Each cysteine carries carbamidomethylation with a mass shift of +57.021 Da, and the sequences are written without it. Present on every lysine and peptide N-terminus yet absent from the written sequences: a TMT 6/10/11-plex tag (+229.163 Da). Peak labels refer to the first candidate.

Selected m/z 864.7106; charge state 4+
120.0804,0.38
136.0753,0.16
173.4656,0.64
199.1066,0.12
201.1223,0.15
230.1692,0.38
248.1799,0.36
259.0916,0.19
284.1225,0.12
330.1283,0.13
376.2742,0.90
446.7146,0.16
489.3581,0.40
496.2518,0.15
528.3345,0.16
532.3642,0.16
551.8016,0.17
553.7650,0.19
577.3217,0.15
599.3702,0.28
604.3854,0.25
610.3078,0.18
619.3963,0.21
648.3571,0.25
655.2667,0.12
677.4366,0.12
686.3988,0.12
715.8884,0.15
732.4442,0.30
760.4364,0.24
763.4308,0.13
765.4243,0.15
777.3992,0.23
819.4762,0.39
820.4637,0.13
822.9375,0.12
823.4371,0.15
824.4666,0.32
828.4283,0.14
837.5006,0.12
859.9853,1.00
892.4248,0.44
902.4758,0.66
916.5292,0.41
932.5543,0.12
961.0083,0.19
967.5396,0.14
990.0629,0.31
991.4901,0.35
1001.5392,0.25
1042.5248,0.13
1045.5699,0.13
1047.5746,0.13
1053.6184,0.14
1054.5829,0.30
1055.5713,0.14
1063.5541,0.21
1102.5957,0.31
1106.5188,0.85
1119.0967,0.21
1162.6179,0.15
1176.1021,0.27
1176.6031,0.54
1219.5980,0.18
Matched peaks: y1 +K = 376.27 | y2 +I = 489.36 | y3 +D = 604.39 | y5 +GA = 732.44 | y6 +S = 819.48 | y7 +L = 932.55 | y8 +D = 1047.57 | y9 +D = 1162.62 | y10++ +K = 760.44 | y11++ +Q = 824.47 | y12++ +A = 859.99 | y13++ +I = 916.53 | y14++ +F = 990.06 | y15++ +E = 1054.58 | y16++ +E = 1119.10 | b3 +M(ox)SL = 577.32 | b4 +A = 648.36 | b5 +E = 777.40 | b6 +D = 892.42 | b7 +V = 991.49 | b8 +D = 1106.52 | b9 +L = 1219.60 | y15-H2O++ = 1045.57 | b6-CH4SO = 828.43 | b8-CH4SO = 1042.52 | SL internal = 201.12 | EE internal = 259.09 | DVD internal = 330.13 | F immonium = 120.08 | whole tag = 230.17
Assignment: M(ox)SLAEDVDLEEFIAQKDDLSGADIK, probability 90%
Formula: C142[13C]12H250N31[15N]3O52S | Calculated mass: 3454.7998 Da | Precursor error: +3.9 ppm | Intensity explained: 57% | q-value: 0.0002 | From protein: 26S proteasome regulatory subunit 4 homolog (CTHT_0068820, G0SH60) | Residues: 391-415 | Species: Chaetomium thermophilum | Observed mass: 3454.813 Da

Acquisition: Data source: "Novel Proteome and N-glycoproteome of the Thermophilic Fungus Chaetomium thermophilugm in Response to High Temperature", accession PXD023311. Species sampled: Thermochaetoides thermophila. Experimental condition: strain: CGMCC 3.17990; material: mycelium; medium: CCM medium; time: 3 days growth; temperature: 30, 50 and 55 °C mixed in one TMT set; fraction: 10. Peptides were generated by digestion with trypsin. The instrument in this experiment was Q Exactive Plus; ions were fragmented by HCD.